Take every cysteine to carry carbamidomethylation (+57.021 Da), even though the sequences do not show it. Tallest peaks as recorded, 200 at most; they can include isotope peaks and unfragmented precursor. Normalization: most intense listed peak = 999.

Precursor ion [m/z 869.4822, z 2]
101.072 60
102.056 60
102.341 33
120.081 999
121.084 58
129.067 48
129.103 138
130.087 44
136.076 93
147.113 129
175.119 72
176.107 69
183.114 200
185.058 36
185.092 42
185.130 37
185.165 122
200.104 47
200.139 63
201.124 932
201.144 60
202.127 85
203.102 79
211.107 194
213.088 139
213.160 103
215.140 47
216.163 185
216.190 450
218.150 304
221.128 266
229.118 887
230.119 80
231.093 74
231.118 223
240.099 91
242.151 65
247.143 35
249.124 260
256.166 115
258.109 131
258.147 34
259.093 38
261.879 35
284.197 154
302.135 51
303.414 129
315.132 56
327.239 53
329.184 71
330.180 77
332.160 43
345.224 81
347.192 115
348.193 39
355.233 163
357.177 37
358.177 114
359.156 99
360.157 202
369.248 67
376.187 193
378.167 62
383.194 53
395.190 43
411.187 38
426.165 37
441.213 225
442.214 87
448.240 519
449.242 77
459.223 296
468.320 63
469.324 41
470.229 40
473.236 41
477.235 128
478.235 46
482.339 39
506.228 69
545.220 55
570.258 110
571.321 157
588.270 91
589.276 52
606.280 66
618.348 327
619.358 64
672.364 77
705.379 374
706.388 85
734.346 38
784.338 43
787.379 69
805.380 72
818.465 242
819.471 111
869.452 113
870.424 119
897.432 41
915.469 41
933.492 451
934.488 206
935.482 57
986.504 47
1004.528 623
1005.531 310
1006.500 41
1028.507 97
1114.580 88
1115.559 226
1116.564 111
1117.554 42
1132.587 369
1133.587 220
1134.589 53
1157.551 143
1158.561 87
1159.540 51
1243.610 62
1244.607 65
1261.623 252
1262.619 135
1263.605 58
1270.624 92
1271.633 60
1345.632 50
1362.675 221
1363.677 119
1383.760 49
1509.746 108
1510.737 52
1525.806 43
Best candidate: IVAALLENNQTPEGIR
Probability correct: 90%
Modifications: none | Chemical formula: C75H128N22O25 | Theoretical neutral mass: 1736.9421 Da | Error: +4.5 ppm | Share of listed intensity explained: 10% | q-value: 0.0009 | Neutral mass: 1736.950 Da | Order taken from the database: I1-V2, N8-Q10, P12-E13, G14-I15
Identified fragments: Q immonium at 101.072, E immonium at 102.056, y1 at 175.119, a2 at 185.165, b2 at 213.160, b3 at 284.197, a4 at 327.239, y3 at 345.224, b4 at 355.233, b5 at 468.320, b5 iso1 at 469.324, y5 at 571.321, y6 at 672.364, y8-NH3 at 897.432, y9 at 1028.507, y10 at 1157.551, y10 iso1 at 1158.561, y11 at 1270.624, y11 iso1 at 1271.633, y14 at 1525.806
Likely interfering peptide: EVFTEQADLSGITEAK, 2+, precursor 869.43. Ions: y1 at 147.113, y2 at 218.150, b2 at 229.118, y3 at 347.192, b3 at 376.187, y4 at 448.240, b4 at 477.235, b5 at 606.280, y6 at 618.348, y7 at 705.379, y8 at 818.465, y9 at 933.492, y10 at 1004.528, y11 at 1132.587, y12 at 1261.623, y13 at 1362.675, y14 at 1509.746

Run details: The digest was prepared with trypsin. Which fragmentation method? HCD.